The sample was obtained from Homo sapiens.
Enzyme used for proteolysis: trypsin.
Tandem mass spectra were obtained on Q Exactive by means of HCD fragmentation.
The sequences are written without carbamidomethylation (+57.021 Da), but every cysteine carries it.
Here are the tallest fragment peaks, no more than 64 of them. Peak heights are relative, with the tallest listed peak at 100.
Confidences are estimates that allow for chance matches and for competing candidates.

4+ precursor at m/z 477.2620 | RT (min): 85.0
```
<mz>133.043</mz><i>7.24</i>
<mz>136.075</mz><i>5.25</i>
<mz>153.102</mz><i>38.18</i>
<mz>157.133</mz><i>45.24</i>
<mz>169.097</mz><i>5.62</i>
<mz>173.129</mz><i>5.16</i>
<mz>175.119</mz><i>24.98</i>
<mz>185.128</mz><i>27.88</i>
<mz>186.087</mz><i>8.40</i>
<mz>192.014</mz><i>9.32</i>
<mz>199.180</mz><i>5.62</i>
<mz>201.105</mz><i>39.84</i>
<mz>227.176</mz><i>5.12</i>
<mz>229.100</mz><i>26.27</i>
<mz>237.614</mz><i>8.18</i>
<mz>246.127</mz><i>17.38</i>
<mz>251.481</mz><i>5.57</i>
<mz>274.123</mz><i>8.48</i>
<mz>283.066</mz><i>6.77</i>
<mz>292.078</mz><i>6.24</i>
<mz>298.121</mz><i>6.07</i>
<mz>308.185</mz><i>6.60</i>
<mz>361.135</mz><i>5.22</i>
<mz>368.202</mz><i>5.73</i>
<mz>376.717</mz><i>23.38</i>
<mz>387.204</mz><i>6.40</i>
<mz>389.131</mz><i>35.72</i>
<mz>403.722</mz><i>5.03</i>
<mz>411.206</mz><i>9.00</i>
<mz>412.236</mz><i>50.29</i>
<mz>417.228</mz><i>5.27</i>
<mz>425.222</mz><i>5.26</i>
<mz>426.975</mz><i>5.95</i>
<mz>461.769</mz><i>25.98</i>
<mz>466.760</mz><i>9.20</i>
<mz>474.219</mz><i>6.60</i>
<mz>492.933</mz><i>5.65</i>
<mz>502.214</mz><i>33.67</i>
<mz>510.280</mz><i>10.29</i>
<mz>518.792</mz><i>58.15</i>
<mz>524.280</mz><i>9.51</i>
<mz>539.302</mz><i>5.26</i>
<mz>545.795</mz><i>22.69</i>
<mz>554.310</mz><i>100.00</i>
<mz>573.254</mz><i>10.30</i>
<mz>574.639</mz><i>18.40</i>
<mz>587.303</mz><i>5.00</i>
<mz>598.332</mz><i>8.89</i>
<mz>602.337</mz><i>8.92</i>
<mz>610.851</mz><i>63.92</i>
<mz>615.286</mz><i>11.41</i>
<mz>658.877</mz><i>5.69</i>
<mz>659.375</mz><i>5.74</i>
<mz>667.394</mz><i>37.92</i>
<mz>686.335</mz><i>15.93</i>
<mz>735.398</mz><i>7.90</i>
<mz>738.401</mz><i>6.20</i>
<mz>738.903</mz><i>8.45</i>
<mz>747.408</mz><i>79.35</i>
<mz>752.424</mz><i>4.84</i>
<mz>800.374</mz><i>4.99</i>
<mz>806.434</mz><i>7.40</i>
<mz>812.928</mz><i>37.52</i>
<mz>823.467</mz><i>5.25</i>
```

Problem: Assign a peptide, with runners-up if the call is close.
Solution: {"IAPMCLLANVAHANRVR": "99%"}

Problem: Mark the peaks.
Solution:
ion	m/z
C(cam) immonium	133.043
a2	157.133
internal-AP	169.097
y1	175.119
b2	185.128
internal-AN	186.087
internal-LL-CO	199.180
internal-PM-CO	201.105
internal-LL	227.176
internal-PM	229.100
internal-CL-CO	246.127
y6(3+)	251.481
internal-CL	274.123
internal-MC	292.078
y5(2+)	308.185
y6-NH3(2+)	368.202
y6(2+)	376.717
internal-CLL	387.204
internal-PMC	389.131
y7-NH3(2+)	403.722
y7(2+)	412.236
y8(2+)	461.769
internal-PMCL	502.214
y9-NH3(2+)	510.280
y9(2+)	518.792
y10-NH3(2+)	545.795
y10(2+)	554.310
b5	573.254
y15(3+)	574.639
y11-NH3(2+)	602.337
y11(2+)	610.851
y12-NH3(2+)	658.877
y12-NH3(2+) iso1	659.375
y12(2+)	667.394
b6	686.335
y6-NH3	735.398
y13(2+)	747.408
y6	752.424
y7-NH3	806.434
y14(2+)	812.928
y7	823.467